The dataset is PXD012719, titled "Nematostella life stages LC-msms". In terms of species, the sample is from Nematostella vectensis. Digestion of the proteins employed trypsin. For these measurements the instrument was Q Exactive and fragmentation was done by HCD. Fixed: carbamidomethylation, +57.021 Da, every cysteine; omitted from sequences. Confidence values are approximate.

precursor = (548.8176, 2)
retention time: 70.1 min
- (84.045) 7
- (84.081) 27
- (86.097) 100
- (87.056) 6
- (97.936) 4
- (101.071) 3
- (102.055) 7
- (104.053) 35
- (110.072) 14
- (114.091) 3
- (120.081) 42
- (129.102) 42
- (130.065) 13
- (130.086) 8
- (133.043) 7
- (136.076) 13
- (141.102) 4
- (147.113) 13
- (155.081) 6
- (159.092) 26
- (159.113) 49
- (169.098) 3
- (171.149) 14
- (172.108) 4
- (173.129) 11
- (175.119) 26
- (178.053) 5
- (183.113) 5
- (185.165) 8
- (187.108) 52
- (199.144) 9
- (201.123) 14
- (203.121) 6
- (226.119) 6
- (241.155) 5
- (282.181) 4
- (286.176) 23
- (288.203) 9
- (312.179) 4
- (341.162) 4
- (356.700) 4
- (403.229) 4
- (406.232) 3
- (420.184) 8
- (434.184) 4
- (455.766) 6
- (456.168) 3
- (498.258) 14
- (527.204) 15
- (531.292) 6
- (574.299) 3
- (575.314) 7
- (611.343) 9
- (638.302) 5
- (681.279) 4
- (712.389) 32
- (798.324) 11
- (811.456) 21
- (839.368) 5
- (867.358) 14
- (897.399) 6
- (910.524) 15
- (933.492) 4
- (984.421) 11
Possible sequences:
  SVVVTLWHR (prob. 99%)
PTMs: none
Elemental formula: C51H81N15O12
Precursor error: +1.6 ppm
Backbone bonds with an ion: 7 of 8
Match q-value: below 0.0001
Order not fixed by the main ion series: S1-V2
Assigned peaks: immonium L/I 86.10, immonium H 110.07, immonium W 159.09, a(2) 159.11, b(2)-H2O 169.10, int(VV-CO) 171.15, int(VT-CO) 173.13, y(1) 175.12, int(VT-H2O) 183.11, b(2) 187.11, int(VV) 199.14, int(VT) 201.12, b(3) 286.18, y(2) 312.18, y(5)^2+ 356.70, y(6)^2+ 406.23, y(7)^2+ 455.77, y(3) 498.26, y(4) 611.34, y(5) 712.39, y(6) 811.46, y(7) 910.52